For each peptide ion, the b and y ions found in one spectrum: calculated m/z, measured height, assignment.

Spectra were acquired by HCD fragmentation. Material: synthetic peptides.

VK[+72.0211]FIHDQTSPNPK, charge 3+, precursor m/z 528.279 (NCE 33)
mass_to_charge 147.113; y 13.6; annotation y1 / mass_to_charge 228.134; y 1.3; annotation y4++ / mass_to_charge 244.166; y 91.4; annotation y2 / mass_to_charge 271.650; y 1.3; annotation y5++ / mass_to_charge 300.192; y 46.9; annotation b2
mass_to_charge 349.205; y 5.9; annotation b5++ / mass_to_charge 358.208; y 7.4; annotation y3 / mass_to_charge 406.719; y 7.0; annotation b6++ / mass_to_charge 447.260; y 20.4; annotation b3 / mass_to_charge 455.261; y 38.3; annotation y4
mass_to_charge 470.748; y 6.1; annotation b7++ / mass_to_charge 512.246; y 100.0; annotation y9++ / mass_to_charge 521.272; y 3.7; annotation b8++ / mass_to_charge 542.293; y 25.8; annotation y5 / mass_to_charge 560.344; y 5.9; annotation b4
mass_to_charge 564.788; y 1.8; annotation b9++ / mass_to_charge 568.788; y 20.9; annotation y10++ / mass_to_charge 613.314; y 1.5; annotation b10++ / mass_to_charge 642.323; y 67.8; annotation y11++ / mass_to_charge 643.341; y 36.8; annotation y6
mass_to_charge 697.403; y 2.9; annotation b5 / mass_to_charge 742.381; y 97.8; annotation y12++ / mass_to_charge 771.400; y 17.3; annotation y7 / mass_to_charge 812.430; y 4.0; annotation b6 / mass_to_charge 886.427; y 66.9; annotation y8
mass_to_charge 940.489; y 5.4; annotation b7 / mass_to_charge 1023.485; y 40.7; annotation y9 / mass_to_charge 1128.568; y 5.2; annotation b9 / mass_to_charge 1136.569; y 10.1; annotation y10 / mass_to_charge 1283.638; y 1.5; annotation y11

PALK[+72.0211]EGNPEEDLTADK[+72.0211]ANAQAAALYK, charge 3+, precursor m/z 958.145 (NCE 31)
mass_to_charge 147.113; y 64.5; annotation y1 / mass_to_charge 169.097; y 23.5; annotation b2 / mass_to_charge 282.181; y 21.6; annotation b3 / mass_to_charge 283.171; y 4.9; annotation y5++ / mass_to_charge 310.176; y 77.2; annotation y2
mass_to_charge 391.706; y 4.1; annotation b7++ / mass_to_charge 418.237; y 4.8; annotation y8++ / mass_to_charge 423.260; y 42.0; annotation y3 / mass_to_charge 440.232; y 21.2; annotation b8++ / mass_to_charge 475.259; y 5.0; annotation y9++
mass_to_charge 482.297; y 35.9; annotation b4 / mass_to_charge 494.297; y 46.0; annotation y4 / mass_to_charge 504.753; y 1.3; annotation b9++ / mass_to_charge 565.334; y 21.0; annotation y5 / mass_to_charge 569.275; y 26.3; annotation b10++
mass_to_charge 611.340; y 39.4; annotation b5 / mass_to_charge 626.788; y 1.7; annotation b11++ / mass_to_charge 636.372; y 37.2; annotation y6 / mass_to_charge 668.349; y 24.9; annotation y12++ / mass_to_charge 668.361; y 24.9; annotation b6
mass_to_charge 703.867; y 5.2; annotation y13++ / mass_to_charge 733.854; y 15.6; annotation b13++ / mass_to_charge 764.430; y 35.7; annotation y7 / mass_to_charge 782.404; y 100.0; annotation b7 / mass_to_charge 835.467; y 32.5; annotation y8
mass_to_charge 879.457; y 2.5; annotation b8 / mass_to_charge 926.944; y 1.2; annotation b16++ / mass_to_charge 949.510; y 94.1; annotation y9 / mass_to_charge 962.463; y 0.6; annotation b17++ / mass_to_charge 1008.500; y 15.5; annotation b9
mass_to_charge 1019.484; y 1.3; annotation b18++ / mass_to_charge 1020.547; y 87.7; annotation y10 / mass_to_charge 1055.003; y 2.2; annotation b19++ / mass_to_charge 1131.548; y 2.4; annotation y21++ / mass_to_charge 1137.542; y 25.6; annotation b10
mass_to_charge 1154.551; y 13.6; annotation b21++ / mass_to_charge 1220.663; y 8.0; annotation y11 / mass_to_charge 1225.588; y 1.9; annotation b23++ / mass_to_charge 1252.569; y 58.2; annotation b11 / mass_to_charge 1335.690; y 25.0; annotation y12
mass_to_charge 1363.661; y 1.0; annotation b25++ / mass_to_charge 1365.653; y 18.4; annotation b12 / mass_to_charge 1406.727; y 20.5; annotation y13 / mass_to_charge 1466.701; y 9.1; annotation b13 / mass_to_charge 1507.775; y 13.4; annotation y14
mass_to_charge 1537.738; y 7.4; annotation b14 / mass_to_charge 1652.765; y 8.0; annotation b15

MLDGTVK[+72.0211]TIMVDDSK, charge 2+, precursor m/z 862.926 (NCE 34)
mass_to_charge 147.113; y 43.3; annotation y1 / mass_to_charge 234.145; y 53.5; annotation y2 / mass_to_charge 245.132; y 39.5; annotation b2 / mass_to_charge 349.172; y 32.8; annotation y3 / mass_to_charge 360.159; y 22.3; annotation b3
mass_to_charge 464.199; y 69.1; annotation y4 / mass_to_charge 518.228; y 14.5; annotation b5 / mass_to_charge 563.267; y 50.2; annotation y5 / mass_to_charge 694.308; y 88.2; annotation y6 / mass_to_charge 807.392; y 39.9; annotation y7
mass_to_charge 908.439; y 99.7; annotation y8 / mass_to_charge 1108.555; y 100.0; annotation y9 / mass_to_charge 1207.624; y 52.8; annotation y10 / mass_to_charge 1308.672; y 8.0; annotation y11 / mass_to_charge 1365.693; y 17.1; annotation y12
mass_to_charge 1480.720; y 34.6; annotation y13

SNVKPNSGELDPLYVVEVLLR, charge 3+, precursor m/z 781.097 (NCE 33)
mass_to_charge 175.119; y 16.5; annotation y1 / mass_to_charge 202.082; y 28.1; annotation b2 / mass_to_charge 288.203; y 16.2; annotation y2 / mass_to_charge 301.151; y 14.6; annotation b3 / mass_to_charge 364.190; y 0.5; annotation b7++
mass_to_charge 364.737; y 0.7; annotation y6++ / mass_to_charge 392.701; y 1.0; annotation b8++ / mass_to_charge 401.287; y 10.7; annotation y3 / mass_to_charge 429.246; y 3.2; annotation b4 / mass_to_charge 457.222; y 3.2; annotation b9++
mass_to_charge 500.355; y 22.0; annotation y4 / mass_to_charge 513.764; y 1.0; annotation b10++ / mass_to_charge 526.298; y 1.5; annotation b5 / mass_to_charge 571.278; y 7.4; annotation b11++ / mass_to_charge 600.871; y 7.6; annotation y10++
mass_to_charge 619.804; y 6.7; annotation b12++ / mass_to_charge 629.398; y 39.1; annotation y5 / mass_to_charge 640.341; y 3.5; annotation b6 / mass_to_charge 658.385; y 0.6; annotation y11++ / mass_to_charge 676.346; y 4.5; annotation b13++
mass_to_charge 727.373; y 4.5; annotation b7 / mass_to_charge 728.466; y 76.1; annotation y6 / mass_to_charge 757.878; y 5.3; annotation b14++ / mass_to_charge 784.395; y 5.7; annotation b8 / mass_to_charge 807.412; y 1.1; annotation b15++
mass_to_charge 827.535; y 82.2; annotation y7 / mass_to_charge 913.437; y 26.6; annotation b9 / mass_to_charge 990.598; y 100.0; annotation y8 / mass_to_charge 1021.070; y 0.8; annotation y18++ / mass_to_charge 1026.521; y 8.8; annotation b10
mass_to_charge 1027.544; y 3.2; annotation b19++ / mass_to_charge 1103.682; y 18.8; annotation y9 / mass_to_charge 1141.548; y 62.6; annotation b11 / mass_to_charge 1200.735; y 63.8; annotation y10 / mass_to_charge 1238.601; y 1.0; annotation b12
mass_to_charge 1315.762; y 12.9; annotation y11 / mass_to_charge 1351.685; y 12.9; annotation b13 / mass_to_charge 1428.846; y 2.2; annotation y12 / mass_to_charge 1514.749; y 1.9; annotation b14 / mass_to_charge 1613.817; y 0.8; annotation b15

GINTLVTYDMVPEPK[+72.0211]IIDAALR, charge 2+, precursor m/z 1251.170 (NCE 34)
mass_to_charge 171.113; y 3.6; annotation b2 / mass_to_charge 175.119; y 16.5; annotation y1 / mass_to_charge 285.156; y 5.4; annotation b3 / mass_to_charge 386.203; y 12.3; annotation b4 / mass_to_charge 430.277; y 28.2; annotation y4
mass_to_charge 499.287; y 6.5; annotation b5 / mass_to_charge 545.304; y 4.3; annotation y5 / mass_to_charge 658.388; y 4.9; annotation y6 / mass_to_charge 1068.641; y 21.4; annotation y9 / mass_to_charge 1294.737; y 100.0; annotation y11
mass_to_charge 1393.805; y 15.8; annotation y12 / mass_to_charge 1524.845; y 4.6; annotation y13 / mass_to_charge 1639.872; y 11.6; annotation y14 / mass_to_charge 1802.936; y 9.0; annotation y15 / mass_to_charge 1903.983; y 7.8; annotation y16

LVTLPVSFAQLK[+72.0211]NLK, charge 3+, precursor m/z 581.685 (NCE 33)
mass_to_charge 147.113; y 84.9; annotation y1 / mass_to_charge 213.160; y 86.0; annotation b2 / mass_to_charge 260.197; y 21.5; annotation y2 / mass_to_charge 314.207; y 66.9; annotation b3 / mass_to_charge 374.240; y 65.8; annotation y3
mass_to_charge 427.292; y 27.9; annotation b4 / mass_to_charge 574.356; y 100.0; annotation y4 / mass_to_charge 658.882; y 46.2; annotation y11++ / mass_to_charge 687.440; y 88.5; annotation y5 / mass_to_charge 815.482; y 85.2; annotation y14++
mass_to_charge 815.499; y 85.2; annotation y6 / mass_to_charge 886.536; y 72.7; annotation y7 / mass_to_charge 1033.604; y 25.3; annotation y8 / mass_to_charge 1120.636; y 99.0; annotation y9 / mass_to_charge 1219.704; y 19.1; annotation y10
mass_to_charge 1316.757; y 32.7; annotation y11

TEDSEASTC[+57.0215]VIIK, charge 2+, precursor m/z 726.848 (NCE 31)
mass_to_charge 147.113; y 81.5; annotation y1 / mass_to_charge 231.098; y 100.0; annotation b2 / mass_to_charge 260.197; y 46.7; annotation y2 / mass_to_charge 346.124; y 39.4; annotation b3 / mass_to_charge 373.281; y 27.7; annotation y3
mass_to_charge 433.157; y 13.8; annotation b4 / mass_to_charge 472.349; y 5.3; annotation y4 / mass_to_charge 554.289; y 1.9; annotation y10++ / mass_to_charge 562.199; y 7.4; annotation b5 / mass_to_charge 632.380; y 25.2; annotation y5
mass_to_charge 633.236; y 7.7; annotation b6 / mass_to_charge 733.428; y 17.5; annotation y6 / mass_to_charge 820.460; y 56.5; annotation y7 / mass_to_charge 891.497; y 76.1; annotation y8 / mass_to_charge 981.347; y 1.8; annotation b9
mass_to_charge 1020.539; y 29.0; annotation y9 / mass_to_charge 1107.571; y 20.5; annotation y10 / mass_to_charge 1193.499; y 3.0; annotation b11 / mass_to_charge 1222.598; y 58.2; annotation y11

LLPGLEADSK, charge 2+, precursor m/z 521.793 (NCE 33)
mass_to_charge 147.113; y 19.8; annotation y1 / mass_to_charge 227.175; y 17.9; annotation b2 / mass_to_charge 234.145; y 40.9; annotation y2 / mass_to_charge 275.129; y 7.1; annotation y5++ / mass_to_charge 324.228; y 4.5; annotation b3
mass_to_charge 349.172; y 4.8; annotation y3 / mass_to_charge 408.709; y 100.0; annotation y8++ / mass_to_charge 420.209; y 9.2; annotation y4 / mass_to_charge 549.251; y 13.2; annotation y5 / mass_to_charge 662.336; y 12.3; annotation y6
mass_to_charge 719.357; y 44.8; annotation y7 / mass_to_charge 816.410; y 73.9; annotation y8

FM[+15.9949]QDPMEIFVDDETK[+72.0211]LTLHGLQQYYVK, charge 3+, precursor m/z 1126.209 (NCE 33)
mass_to_charge 147.113; y 20.4; annotation y1 / mass_to_charge 246.181; y 16.7; annotation y2 / mass_to_charge 295.111; y 100.0; annotation b2 / mass_to_charge 409.245; y 28.2; annotation y3 / mass_to_charge 423.170; y 17.1; annotation b3
mass_to_charge 538.197; y 54.1; annotation b4 / mass_to_charge 568.298; y 3.1; annotation y9++ / mass_to_charge 572.308; y 21.2; annotation y4 / mass_to_charge 700.366; y 12.9; annotation y5 / mass_to_charge 766.290; y 5.0; annotation b6
mass_to_charge 828.425; y 15.4; annotation y6 / mass_to_charge 895.332; y 10.4; annotation b7 / mass_to_charge 941.509; y 10.1; annotation y7 / mass_to_charge 947.009; y 4.7; annotation y15++ / mass_to_charge 998.531; y 62.5; annotation y8
mass_to_charge 1004.523; y 3.2; annotation y16++ / mass_to_charge 1008.417; y 11.3; annotation b8 / mass_to_charge 1062.036; y 15.3; annotation y17++ / mass_to_charge 1111.571; y 30.6; annotation y18++ / mass_to_charge 1135.589; y 67.0; annotation y9
mass_to_charge 1185.105; y 24.9; annotation y19++ / mass_to_charge 1241.647; y 11.0; annotation y20++ / mass_to_charge 1248.674; y 24.3; annotation y10 / mass_to_charge 1306.168; y 6.2; annotation y21++ / mass_to_charge 1349.721; y 47.3; annotation y11
mass_to_charge 1371.688; y 7.0; annotation y22++ / mass_to_charge 1420.215; y 22.1; annotation y23++ / mass_to_charge 1462.805; y 19.7; annotation y12 / mass_to_charge 1541.758; y 3.9; annotation y25++ / mass_to_charge 1662.921; y 9.5; annotation y13
mass_to_charge 1763.969; y 5.7; annotation y14 / mass_to_charge 1893.012; y 3.6; annotation y15

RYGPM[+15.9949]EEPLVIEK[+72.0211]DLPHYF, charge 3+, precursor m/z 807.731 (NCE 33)
mass_to_charge 320.172; y 7.1; annotation b2 / mass_to_charge 329.150; y 7.2; annotation y2 / mass_to_charge 375.666; y 5.8; annotation b6++ / mass_to_charge 377.193; y 8.7; annotation b3 / mass_to_charge 440.187; y 19.8; annotation b7++
mass_to_charge 466.208; y 26.0; annotation y3 / mass_to_charge 488.713; y 32.1; annotation b8++ / mass_to_charge 545.255; y 20.3; annotation b9++ / mass_to_charge 563.261; y 100.0; annotation y4 / mass_to_charge 594.790; y 10.2; annotation b10++
mass_to_charge 621.281; y 21.3; annotation b5 / mass_to_charge 750.324; y 21.5; annotation b6 / mass_to_charge 791.372; y 15.6; annotation y6 / mass_to_charge 879.367; y 70.1; annotation b7 / mass_to_charge 991.488; y 31.3; annotation y7
mass_to_charge 1089.503; y 72.9; annotation b9 / mass_to_charge 1120.531; y 38.9; annotation y8 / mass_to_charge 1188.572; y 52.9; annotation b10 / mass_to_charge 1233.615; y 39.5; annotation y9 / mass_to_charge 1301.656; y 15.6; annotation b11
mass_to_charge 1332.683; y 13.8; annotation y10 / mass_to_charge 1430.698; y 9.6; annotation b12

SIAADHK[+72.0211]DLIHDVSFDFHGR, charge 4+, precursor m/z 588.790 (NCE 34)
mass_to_charge 175.119; y 44.7; annotation y1 / mass_to_charge 185.103; y 39.1; annotation y3++ / mass_to_charge 201.123; y 81.4; annotation b2 / mass_to_charge 232.140; y 41.7; annotation y2 / mass_to_charge 258.638; y 59.7; annotation y4++
mass_to_charge 272.160; y 18.4; annotation b3 / mass_to_charge 369.199; y 45.3; annotation y3 / mass_to_charge 398.203; y 7.6; annotation b7++ / mass_to_charge 406.188; y 19.6; annotation y10+++ / mass_to_charge 433.201; y 12.4; annotation y7++
mass_to_charge 516.268; y 69.1; annotation y4 / mass_to_charge 540.249; y 13.9; annotation y9++ / mass_to_charge 595.283; y 69.3; annotation b6 / mass_to_charge 608.778; y 60.3; annotation y10++ / mass_to_charge 631.295; y 38.4; annotation y5
mass_to_charge 632.311; y 20.6; annotation y15+++ / mass_to_charge 637.330; y 7.8; annotation b11++ / mass_to_charge 670.654; y 10.2; annotation y16+++ / mass_to_charge 694.333; y 7.6; annotation y17+++ / mass_to_charge 694.844; y 10.2; annotation b12++
mass_to_charge 718.012; y 47.7; annotation y18+++ / mass_to_charge 778.363; y 28.6; annotation y6 / mass_to_charge 779.376; y 33.5; annotation y13++ / mass_to_charge 865.395; y 100.0; annotation y7 / mass_to_charge 879.434; y 18.8; annotation y14++
mass_to_charge 910.427; y 20.5; annotation b8 / mass_to_charge 918.942; y 22.0; annotation b16++ / mass_to_charge 964.464; y 62.7; annotation y8 / mass_to_charge 1005.477; y 7.2; annotation y16++ / mass_to_charge 1023.511; y 19.4; annotation b9
mass_to_charge 1079.490; y 72.9; annotation y9 / mass_to_charge 1136.595; y 16.7; annotation b10 / mass_to_charge 1216.549; y 19.2; annotation y10